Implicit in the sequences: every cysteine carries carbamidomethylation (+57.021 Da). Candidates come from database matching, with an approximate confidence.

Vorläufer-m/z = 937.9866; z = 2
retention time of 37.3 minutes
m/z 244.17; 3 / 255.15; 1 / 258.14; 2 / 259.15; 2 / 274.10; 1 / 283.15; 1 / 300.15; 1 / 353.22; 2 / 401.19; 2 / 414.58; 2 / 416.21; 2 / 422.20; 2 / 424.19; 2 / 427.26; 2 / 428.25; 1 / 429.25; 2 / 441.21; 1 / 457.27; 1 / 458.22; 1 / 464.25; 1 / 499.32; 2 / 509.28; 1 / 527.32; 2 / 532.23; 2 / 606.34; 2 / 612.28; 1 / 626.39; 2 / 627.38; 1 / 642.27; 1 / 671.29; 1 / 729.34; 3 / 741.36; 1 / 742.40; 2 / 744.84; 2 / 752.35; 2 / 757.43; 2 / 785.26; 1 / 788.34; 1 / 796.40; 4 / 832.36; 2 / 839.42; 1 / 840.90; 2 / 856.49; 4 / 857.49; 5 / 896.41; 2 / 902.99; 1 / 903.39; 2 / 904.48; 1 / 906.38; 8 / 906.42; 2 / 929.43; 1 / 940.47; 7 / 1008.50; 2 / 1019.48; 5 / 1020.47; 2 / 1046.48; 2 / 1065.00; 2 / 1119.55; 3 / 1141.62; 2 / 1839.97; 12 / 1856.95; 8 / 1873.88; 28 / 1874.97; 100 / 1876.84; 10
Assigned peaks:
906.38: y8
1019.48: y9 +L
428.25: b4
527.32: b5 +V
626.39: b6 +V
757.43: b7 +M
856.49: b8 +V
1141.62: b11 +LGD
832.36: y7-17
499.32: a5
1874.97: parent
ID: KADIVVMVLGDNEQTSR
Confidence in the match: 90%
Monoisotopic mass: 1873.9568 Da
Cleavages seen: 7 of 16
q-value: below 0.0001
Organism: Caulobacter vibrioides
Precursor neutral mass: 1873.959 Da
Residues whose order the peaks leave open: K1-I4, G10-D11, N12-R17

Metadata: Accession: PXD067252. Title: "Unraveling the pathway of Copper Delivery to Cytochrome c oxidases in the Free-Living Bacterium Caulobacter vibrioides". Material from Caulobacter vibrioides NA1000 was analysed. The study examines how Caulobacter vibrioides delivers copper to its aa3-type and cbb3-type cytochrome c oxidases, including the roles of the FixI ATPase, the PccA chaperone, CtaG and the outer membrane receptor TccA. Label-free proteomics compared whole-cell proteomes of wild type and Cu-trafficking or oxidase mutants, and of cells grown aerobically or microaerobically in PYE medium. Sample conditions: strain: NA1000; material: whole cells. The enzyme used for digestion was trypsin. The instrument was timsTOF Pro.